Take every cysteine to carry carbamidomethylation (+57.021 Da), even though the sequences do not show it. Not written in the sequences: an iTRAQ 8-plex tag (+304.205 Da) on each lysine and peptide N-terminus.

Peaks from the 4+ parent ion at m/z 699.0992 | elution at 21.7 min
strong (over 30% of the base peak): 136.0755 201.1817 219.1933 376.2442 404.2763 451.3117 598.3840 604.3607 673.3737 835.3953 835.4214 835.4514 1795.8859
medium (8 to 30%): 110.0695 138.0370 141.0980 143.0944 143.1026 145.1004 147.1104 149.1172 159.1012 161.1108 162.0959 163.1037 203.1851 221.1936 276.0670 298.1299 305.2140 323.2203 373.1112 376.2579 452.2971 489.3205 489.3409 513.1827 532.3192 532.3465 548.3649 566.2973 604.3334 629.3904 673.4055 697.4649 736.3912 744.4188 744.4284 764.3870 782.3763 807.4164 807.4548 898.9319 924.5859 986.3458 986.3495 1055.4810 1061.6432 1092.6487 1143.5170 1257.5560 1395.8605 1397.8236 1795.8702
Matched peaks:
* 451.3117 = y1 +K
* 598.3840 = y2 +F
* 697.4649 = y3 +V
* 924.5859 = y5 +NL
* 1061.6432 = y6 +H
* 1795.8702 = y12
* 376.2442 = b1 +A
* 489.3409 = b2 +I
* 604.3607 = b3 +D
* 764.3870 = b4 +C
* 835.4214 = b5 +A
* 736.3912 = a4
* 513.1827 = internal TCHN
* 110.0695 = Imm-H
* 136.0755 = Imm-Y
* 305.2140 = tag ion
Possible sequences:
#1 AIDCAYPCDTTCHNLVFK (prob. 99%)
Modifications: only the fixed ones | Elemental formula: C107[13C]14H189N31[15N]2O36S3 | Precursor error: +4.7 ppm | Matched intensity: 37% | Backbone bonds with an ion: 11 of 17 | Taxon: Arachis hypogaea | Precursor neutral mass: 2792.368 Da

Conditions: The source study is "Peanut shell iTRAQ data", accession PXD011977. Sample origin: Arachis hypogaea. Digestion protease: trypsin. The mass spectrometer used for acquisition was TripleTOF 5600.